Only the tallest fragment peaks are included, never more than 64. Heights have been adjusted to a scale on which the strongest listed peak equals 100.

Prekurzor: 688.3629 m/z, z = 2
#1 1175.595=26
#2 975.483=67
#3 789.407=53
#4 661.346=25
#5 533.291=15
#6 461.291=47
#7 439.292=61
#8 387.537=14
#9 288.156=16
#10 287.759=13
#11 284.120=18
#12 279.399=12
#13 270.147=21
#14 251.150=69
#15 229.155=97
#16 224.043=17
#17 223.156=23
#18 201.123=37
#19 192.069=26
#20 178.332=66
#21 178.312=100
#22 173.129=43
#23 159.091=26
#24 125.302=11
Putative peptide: SLSLWQQC(+71.04)LAR (prob. 99%)
Elemental formula: C60H98N18O17S | Calculated monoisotopic mass: 1374.7078 Da | Precursor mass error: +2.5 ppm | Order not shown by the fragments: S1-L2, C8-R11
Ions assigned:
#1 1175.595=26 = y9
#2 975.483=67 = y7
#3 789.407=53 = y6
#4 661.346=25 = y5
#5 533.291=15 = y4
#6 461.291=47 = n/a
#7 439.292=61 = n/a
#8 387.537=14 = n/a
#9 288.156=16 = b3
#10 287.759=13 = n/a
#11 284.120=18 = n/a
#12 279.399=12 = n/a
#13 270.147=21 = b3-H2O
#14 251.150=69 = n/a
#15 229.155=97 = n/a
#16 224.043=17 = n/a
#17 223.156=23 = n/a
#18 201.123=37 = b2
#19 192.069=26 = n/a
#20 178.332=66 = n/a
#21 178.312=100 = n/a
#22 173.129=43 = a2
#23 159.091=26 = W immonium
#24 125.302=11 = n/a

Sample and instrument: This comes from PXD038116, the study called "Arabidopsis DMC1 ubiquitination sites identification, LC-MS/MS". In vitro ubiquitinated recombinant DMC1 reduced with DTT, alkylated with acrylamide, FASP trypsin digestion; nanoLC (EASY-nLC 1200, C18) on Orbitrap Fusion Lumos, data-dependent HCD MS/MS. The sample: organism: Arabidopsis thaliana; material: recombinant DMC1 protein purified from Escherichia coli; treatment: in vitro ubiquitination assay. Proteolysis was carried out with trypsin. The data come from Orbitrap Fusion Lumos.